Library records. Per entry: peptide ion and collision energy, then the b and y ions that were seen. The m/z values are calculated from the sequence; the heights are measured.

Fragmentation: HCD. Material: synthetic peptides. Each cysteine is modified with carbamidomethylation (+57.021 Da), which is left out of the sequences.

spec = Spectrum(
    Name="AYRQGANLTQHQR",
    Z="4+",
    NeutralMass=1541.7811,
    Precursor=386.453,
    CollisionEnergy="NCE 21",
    peaks=[(175.119, 4, "y1"), (196.108, 1, "b3++"), (220.622, 2, "y3++"), (235.108, 4, "b2"), (260.137, 3, "b4++"), (261.480, 1, "y6+++"), (284.651, 2, "y4++"), (288.648, 3, "b5++"), (299.495, 2, "y7+++"), (303.178, 8, "y2"), (323.174, 1, "y8+++"), (324.167, 4, "b6++"), (335.175, 18, "y5++"), (342.181, 1, "y9+++"), (381.188, 3, "b7++"), (391.209, 4, "b3"), (391.717, 20, "y6++"), (436.901, 67, "y11+++"), (437.730, 1, "b8++"), (440.236, 24, "y3"), (448.738, 49, "y7++"), (484.257, 12, "y8++"), (488.254, 1, "b9++"), (491.255, 100, "y12+++"), (512.768, 9, "y9++"), (519.267, 3, "b4"), (568.295, 15, "y4"), (576.289, 12, "b5"), (576.797, 1, "y10++"), (647.326, 6, "b6"), (669.343, 18, "y5"), (761.369, 3, "b7"), (782.427, 2, "y6")]
)

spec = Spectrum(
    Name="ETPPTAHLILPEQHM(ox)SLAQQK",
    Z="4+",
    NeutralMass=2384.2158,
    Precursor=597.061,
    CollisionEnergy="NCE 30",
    peaks=[(147.113, 17, "y1"), (231.098, 14, "b2"), (275.171, 6, "y2"), (438.215, 15, "y11+++"), (474.267, 6, "y4"), (479.742, 6, "y8++"), (543.772, 6, "y9++"), (620.665, 6, "y16+++"), (654.347, 14, "y17+++"), (656.819, 100, "y11++"), (674.383, 19, "y6"), (686.698, 69, "y18+++"), (713.361, 47, "y12++"), (719.049, 96, "y19+++"), (769.903, 17, "y13++"), (821.419, 18, "y7"), (826.445, 8, "y14++")]
)

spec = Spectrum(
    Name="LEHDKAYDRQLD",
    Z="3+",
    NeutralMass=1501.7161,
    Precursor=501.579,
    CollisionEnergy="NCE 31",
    peaks=[(134.045, 15, "y1"), (243.134, 16, "b2"), (247.129, 4, "y2"), (312.161, 2, "b5++"), (347.680, 5, "b6++"), (375.187, 1, "y3"), (380.193, 7, "b3"), (405.193, 1, "y6++"), (429.211, 2, "b7++"), (440.712, 1, "y7++"), (486.725, 2, "b8++"), (495.220, 6, "b4"), (504.759, 5, "y8++"), (531.289, 16, "y4"), (562.273, 15, "y9++"), (564.775, 14, "b9++"), (623.315, 5, "b5"), (628.805, 23, "b10++"), (630.802, 100, "y10++"), (646.315, 33, "y5"), (685.347, 5, "b11++"), (694.352, 6, "b6"), (695.323, 35, "y11++"), (809.379, 34, "y6"), (880.416, 27, "y7"), (972.442, 1, "b8"), (1008.511, 18, "y8"), (1123.538, 13, "y9")]
)

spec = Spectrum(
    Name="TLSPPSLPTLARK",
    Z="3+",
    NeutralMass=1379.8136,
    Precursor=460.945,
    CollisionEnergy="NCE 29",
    peaks=[(147.113, 13, "y1"), (215.139, 46, "b2"), (302.171, 10, "b3"), (343.221, 23, "y6++"), (374.251, 5, "y3"), (487.335, 4, "y4"), (491.806, 49, "y9++"), (540.332, 95, "y10++"), (583.848, 100, "y11++"), (588.383, 7, "y5"), (685.436, 48, "y6"), (885.552, 9, "y8"), (982.604, 36, "y9")]
)

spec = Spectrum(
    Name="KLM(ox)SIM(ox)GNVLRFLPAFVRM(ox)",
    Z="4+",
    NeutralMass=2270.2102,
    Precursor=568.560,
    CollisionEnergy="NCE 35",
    peaks=[(166.053, 31, "y1"), (195.114, 3, "b3++"), (242.186, 3, "b2"), (284.649, 5, "y4++"), (322.154, 10, "y2"), (368.690, 49, "b6++"), (368.694, 49, "y6++"), (389.222, 6, "b3"), (421.223, 26, "y3"), (425.902, 9, "b11+++"), (476.254, 14, "b4"), (503.757, 4, "b9++"), (568.291, 100, "y4"), (589.338, 34, "b5"), (628.339, 4, "y16+++"), (633.363, 29, "y10++"), (638.349, 48, "b11++"), (639.328, 43, "y5"), (682.897, 16, "y11++"), (711.883, 57, "b12++"), (736.381, 74, "y6"), (739.919, 5, "y12++"), (768.425, 81, "b13++"), (768.429, 81, "y13++"), (793.395, 6, "b7"), (852.470, 11, "b15++"), (907.438, 5, "b8")]
)

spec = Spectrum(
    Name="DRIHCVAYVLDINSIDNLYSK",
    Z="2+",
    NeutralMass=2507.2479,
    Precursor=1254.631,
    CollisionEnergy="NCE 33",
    peaks=[(147.113, 20, "y1"), (234.145, 62, "y2"), (272.135, 8, "b2"), (385.219, 9, "b3"), (397.208, 100, "y3"), (510.292, 32, "y4"), (522.278, 30, "b4"), (624.335, 75, "y5"), (671.832, 53, "b11++"), (682.309, 11, "b5"), (728.374, 25, "b12++"), (739.362, 51, "y6"), (781.377, 27, "b6"), (785.396, 24, "b13++"), (852.414, 45, "b7"), (885.454, 11, "b15++"), (939.478, 22, "y8"), (999.989, 10, "b17++"), (1015.478, 43, "b8"), (1053.521, 30, "y9"), (1114.546, 48, "b9"), (1166.605, 23, "y10"), (1281.632, 11, "y11"), (1342.657, 55, "b11"), (1455.741, 9, "b12")]
)

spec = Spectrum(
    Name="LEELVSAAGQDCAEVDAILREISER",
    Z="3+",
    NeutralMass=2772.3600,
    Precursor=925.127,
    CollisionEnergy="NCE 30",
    peaks=[(175.119, 6, "y1"), (243.134, 34, "b2"), (372.177, 44, "b3"), (391.194, 1, "y3"), (485.261, 21, "b4"), (504.278, 2, "y4"), (543.817, 6, "y9++"), (584.329, 5, "b5"), (601.330, 1, "y10++"), (633.320, 1, "y5"), (650.865, 2, "y11++"), (671.361, 2, "b6"), (715.386, 3, "y12++"), (742.398, 1, "b7"), (750.904, 1, "y13++"), (813.435, 2, "b8"), (830.920, 17, "y14++"), (888.433, 8, "y15++"), (952.463, 8, "y16++"), (980.973, 52, "y17++"), (998.515, 6, "b10"), (1016.492, 50, "y18++"), (1052.010, 31, "y19++"), (1086.627, 7, "y9"), (1095.526, 100, "y20++"), (1145.061, 30, "y21++"), (1201.603, 8, "y22++"), (1266.124, 8, "y23++")]
)

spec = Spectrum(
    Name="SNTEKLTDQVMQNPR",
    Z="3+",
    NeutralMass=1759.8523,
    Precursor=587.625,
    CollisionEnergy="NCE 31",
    peaks=[(175.119, 8, "y1"), (202.082, 19, "b2"), (257.640, 2, "y4++"), (272.172, 13, "y2"), (303.130, 4, "b3"), (323.160, 9, "y5++"), (372.695, 2, "y6++"), (386.215, 17, "y3"), (432.173, 1, "b4"), (445.217, 5, "b8++"), (509.246, 5, "b9++"), (514.273, 47, "y4"), (558.780, 2, "b10++"), (560.267, 2, "b5"), (645.314, 100, "y5"), (665.351, 6, "y11++"), (673.352, 5, "b6"), (729.872, 3, "y12++"), (744.382, 28, "y6"), (774.399, 3, "b7"), (872.441, 8, "y7"), (889.426, 10, "b8"), (987.468, 3, "y8"), (1017.485, 15, "b9"), (1088.515, 5, "y9"), (1116.553, 4, "b10"), (1201.599, 2, "y10")]
)

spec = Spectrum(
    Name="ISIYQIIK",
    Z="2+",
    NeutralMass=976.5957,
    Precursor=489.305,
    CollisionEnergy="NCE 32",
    peaks=[(147.113, 16, "y1"), (201.123, 34, "b2"), (251.173, 1, "y4++"), (260.197, 11, "y2"), (314.207, 1, "b3"), (332.705, 1, "y5++"), (373.281, 15, "y3"), (389.247, 3, "y6++"), (477.271, 1, "b4"), (501.340, 12, "y4"), (605.329, 16, "b5"), (664.403, 55, "y5"), (718.413, 4, "b6"), (777.487, 50, "y6"), (864.519, 100, "y7")]
)

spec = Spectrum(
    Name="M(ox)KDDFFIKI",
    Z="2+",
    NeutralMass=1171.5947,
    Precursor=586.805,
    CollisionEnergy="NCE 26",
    peaks=[(132.102, 16, "y1"), (260.197, 67, "y2"), (276.138, 14, "b2"), (373.281, 8, "y3"), (506.192, 8, "b4"), (653.260, 8, "b5"), (667.418, 8, "y5"), (800.328, 36, "b6"), (897.472, 23, "y7"), (913.412, 100, "b7"), (1025.567, 7, "y8"), (1041.507, 10, "b8")]
)

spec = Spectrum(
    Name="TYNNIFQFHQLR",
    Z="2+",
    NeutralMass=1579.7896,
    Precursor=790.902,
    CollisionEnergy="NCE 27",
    peaks=[(175.119, 12, "y1"), (265.118, 16, "b2"), (288.203, 12, "y2"), (379.161, 7, "b3"), (416.262, 18, "y3"), (488.262, 3, "y7++"), (493.204, 24, "b4"), (544.804, 3, "y8++"), (553.320, 29, "y4"), (601.825, 8, "y9++"), (606.288, 19, "b5"), (658.847, 35, "y10++"), (700.389, 27, "y5"), (740.378, 10, "y11++"), (753.357, 4, "b6"), (828.448, 33, "y6"), (881.415, 3, "b7"), (975.516, 100, "y7"), (1028.484, 3, "b8"), (1088.600, 16, "y8"), (1165.542, 5, "b9"), (1202.643, 14, "y9"), (1293.601, 3, "b10"), (1316.686, 17, "y10"), (1406.685, 3, "b11")]
)

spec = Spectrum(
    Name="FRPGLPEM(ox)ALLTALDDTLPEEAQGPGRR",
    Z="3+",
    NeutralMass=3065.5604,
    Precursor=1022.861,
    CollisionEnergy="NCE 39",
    peaks=[(175.119, 82, "y1"), (304.177, 30, "b2"), (371.209, 17, "y7++"), (435.731, 28, "y8++"), (472.737, 16, "b8++"), (508.255, 21, "b9++"), (542.316, 10, "y5"), (548.778, 67, "y10++"), (564.797, 9, "b10++"), (571.335, 29, "b5"), (605.320, 17, "y11++"), (655.844, 100, "y12++"), (713.358, 56, "y13++"), (797.430, 28, "b7"), (827.413, 10, "y15++"), (870.454, 11, "y8"), (913.456, 10, "y17++"), (1015.503, 15, "b9"), (1096.549, 39, "y10"), (1128.587, 13, "b10"), (1310.681, 14, "y12")]
)

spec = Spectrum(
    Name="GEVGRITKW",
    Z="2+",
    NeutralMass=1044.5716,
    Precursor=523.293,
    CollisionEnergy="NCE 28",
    peaks=[(187.071, 38, "b2"), (205.097, 45, "y1"), (286.140, 6, "b3"), (333.192, 19, "y2"), (357.201, 2, "b7++"), (380.727, 3, "y6++"), (421.248, 10, "b8++"), (430.261, 61, "y7++"), (434.240, 7, "y3"), (494.782, 6, "y8++"), (499.262, 8, "b5"), (547.324, 2, "y4"), (612.346, 13, "b6"), (713.394, 51, "b7"), (760.446, 32, "y6"), (841.489, 100, "b8"), (859.515, 46, "y7")]
)

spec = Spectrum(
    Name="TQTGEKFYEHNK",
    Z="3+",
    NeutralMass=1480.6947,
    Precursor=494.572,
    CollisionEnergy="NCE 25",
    peaks=[(147.113, 1, "y1"), (199.611, 1, "y3++"), (230.114, 22, "b2"), (261.156, 3, "y2"), (264.132, 1, "y4++"), (323.164, 1, "b6++"), (331.161, 2, "b3"), (345.664, 1, "y5++"), (388.183, 1, "b4"), (396.698, 1, "b7++"), (398.215, 2, "y3"), (419.198, 2, "y6++"), (478.230, 1, "b8++"), (517.225, 1, "b5"), (527.257, 3, "y4"), (542.751, 1, "b9++"), (547.767, 1, "y8++"), (576.278, 14, "y9++"), (611.280, 1, "b10++"), (626.801, 100, "y10++"), (645.320, 1, "b6"), (668.302, 1, "b11++"), (690.321, 3, "y5"), (690.831, 5, "y11++"), (792.389, 1, "b7"), (837.389, 2, "y6"), (955.452, 1, "b8"), (965.484, 1, "y7"), (1084.495, 1, "b9"), (1151.548, 1, "y9")]
)